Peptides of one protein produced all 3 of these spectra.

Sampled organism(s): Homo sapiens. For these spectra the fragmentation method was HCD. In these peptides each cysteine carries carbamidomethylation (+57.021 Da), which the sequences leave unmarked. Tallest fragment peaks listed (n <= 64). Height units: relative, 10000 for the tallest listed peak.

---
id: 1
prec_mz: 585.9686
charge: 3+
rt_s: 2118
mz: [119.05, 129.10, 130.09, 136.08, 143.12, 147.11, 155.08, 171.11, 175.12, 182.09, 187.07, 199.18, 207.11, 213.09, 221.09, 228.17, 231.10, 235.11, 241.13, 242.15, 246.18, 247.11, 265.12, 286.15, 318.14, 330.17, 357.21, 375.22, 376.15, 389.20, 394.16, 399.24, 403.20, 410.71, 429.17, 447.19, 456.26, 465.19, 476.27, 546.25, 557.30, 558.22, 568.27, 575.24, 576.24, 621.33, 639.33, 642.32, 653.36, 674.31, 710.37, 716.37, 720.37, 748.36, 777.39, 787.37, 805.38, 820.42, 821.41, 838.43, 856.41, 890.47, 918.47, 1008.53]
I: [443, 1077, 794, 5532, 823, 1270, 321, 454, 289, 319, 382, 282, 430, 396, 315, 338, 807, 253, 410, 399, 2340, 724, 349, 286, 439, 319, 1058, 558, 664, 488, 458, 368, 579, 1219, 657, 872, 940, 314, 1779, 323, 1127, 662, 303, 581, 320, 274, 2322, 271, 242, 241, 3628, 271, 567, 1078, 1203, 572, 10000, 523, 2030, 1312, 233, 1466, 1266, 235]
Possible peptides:
  RELGEYGLQAYTEVK 0.99
Assigned peaks:
  147.11 y1
  246.18 y2
  375.22 y3
  476.27 y4
  639.33 y5
  710.37 y6
  838.43 y7
  1008.53 y9
  286.15 b2
  399.24 b3
  456.26 b4
  748.36 b6
  805.38 b7
  403.20 b7++
  918.47 b8
  129.10 y1-H2O
  130.09 y1-NH3
  228.17 y2-H2O
  357.21 y3-H2O
  621.33 y5-H2O
  820.42 y7-H2O
  821.41 y7-NH3
  410.71 y7-H2O++
  568.27 b5-NH3
  787.37 b7-H2O
  720.37 a6
  777.39 a7
  890.47 a8
  143.12 LG-CO internal
  171.11 LG internal
  187.07 GE internal
  207.11 AY-CO internal
  213.09 TE-H2O internal
  221.09 YG internal
  231.10 TE internal
  235.11 AY internal
  242.15 LQ internal
  247.11 YT-H2O internal
  265.12 YT internal
  330.17 TEV internal
  136.08 immonium Y

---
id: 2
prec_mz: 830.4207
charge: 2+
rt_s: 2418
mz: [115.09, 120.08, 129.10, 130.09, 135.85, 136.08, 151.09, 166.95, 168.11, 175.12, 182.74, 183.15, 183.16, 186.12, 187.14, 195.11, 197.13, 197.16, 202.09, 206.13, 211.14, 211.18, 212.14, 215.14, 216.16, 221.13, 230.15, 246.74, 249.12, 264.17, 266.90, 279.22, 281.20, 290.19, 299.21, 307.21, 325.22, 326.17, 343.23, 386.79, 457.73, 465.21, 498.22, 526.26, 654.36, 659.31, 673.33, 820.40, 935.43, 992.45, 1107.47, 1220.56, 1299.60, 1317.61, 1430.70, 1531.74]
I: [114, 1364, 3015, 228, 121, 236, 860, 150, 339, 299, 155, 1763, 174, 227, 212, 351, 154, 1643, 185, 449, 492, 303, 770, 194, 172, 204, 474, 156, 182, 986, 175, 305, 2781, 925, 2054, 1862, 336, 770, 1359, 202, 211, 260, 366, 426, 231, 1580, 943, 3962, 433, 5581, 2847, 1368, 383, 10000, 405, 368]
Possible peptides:
  KTIPIDGDFFSYTR 0.99
Assigned peaks:
  175.12 y1
  526.26 y4
  673.33 y5
  820.40 y6
  935.43 y7
  992.45 y8
  1107.47 y9
  1220.56 y10
  1317.61 y11
  659.31 y11++
  1430.70 y12
  1531.74 y13
  230.15 b2
  343.23 b3
  1299.60 y11-H2O
  212.14 b2-H2O
  325.22 b3-H2O
  183.15 IP-CO internal
  187.14 TI-CO internal
  197.13 TI-H2O internal
  211.14 IP internal
  215.14 TI internal
  326.17 PID internal
  498.22 PIDGD internal
  120.08 immonium F
  136.08 immonium Y

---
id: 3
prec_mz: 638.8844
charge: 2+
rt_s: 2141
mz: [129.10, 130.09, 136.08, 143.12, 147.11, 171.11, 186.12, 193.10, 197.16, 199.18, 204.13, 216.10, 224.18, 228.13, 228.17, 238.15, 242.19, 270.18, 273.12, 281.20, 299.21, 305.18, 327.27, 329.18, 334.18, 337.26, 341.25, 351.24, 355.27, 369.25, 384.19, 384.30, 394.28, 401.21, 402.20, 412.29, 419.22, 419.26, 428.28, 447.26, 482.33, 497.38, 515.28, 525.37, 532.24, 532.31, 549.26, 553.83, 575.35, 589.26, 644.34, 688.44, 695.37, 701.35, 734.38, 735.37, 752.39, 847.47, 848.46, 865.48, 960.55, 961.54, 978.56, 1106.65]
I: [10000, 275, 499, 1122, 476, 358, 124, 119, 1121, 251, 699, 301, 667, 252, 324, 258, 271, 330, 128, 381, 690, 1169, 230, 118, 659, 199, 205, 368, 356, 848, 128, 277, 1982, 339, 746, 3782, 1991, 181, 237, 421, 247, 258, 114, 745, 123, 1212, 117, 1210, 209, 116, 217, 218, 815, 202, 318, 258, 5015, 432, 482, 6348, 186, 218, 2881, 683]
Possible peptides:
  [Acetyl]-KKILGYINTGK 0.99
Assigned peaks:
  147.11 y1
  204.13 y2
  305.18 y3
  419.22 y4
  532.31 y5
  695.37 y6
  752.39 y7
  865.48 y8
  978.56 y9
  1106.65 y10
  553.83 y10++
  171.11 b1
  299.21 b2
  412.29 b3
  525.37 b4
  129.10 y1-H2O
  130.09 y1-NH3
  186.12 y2-H2O
  401.21 y4-H2O
  402.20 y4-NH3
  515.28 y5-NH3
  734.38 y7-H2O
  735.37 y7-NH3
  847.47 y8-H2O
  960.55 y9-H2O
  961.54 y9-NH3
  281.20 b2-H2O
  394.28 b3-H2O
  143.12 a1
  384.30 a3
  497.38 a4
  216.10 NT internal
  228.13 IN internal
  242.19 KI internal
  273.12 NTG internal
  329.18 INT internal
  334.18 LGY internal
  355.27 KIL internal
  447.26 ILGY internal
  136.08 immonium Y

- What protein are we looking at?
  Aldehyde dehydrogenase, mitochondrial (ALDH2, P05091).

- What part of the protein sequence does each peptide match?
  KTIPIDGDFFSYTR (159-172), KKILGYINTGK (368-378), RELGEYGLQAYTEVK (492-506).

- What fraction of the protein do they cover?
  Together they cover 40 out of 517 residues (8%).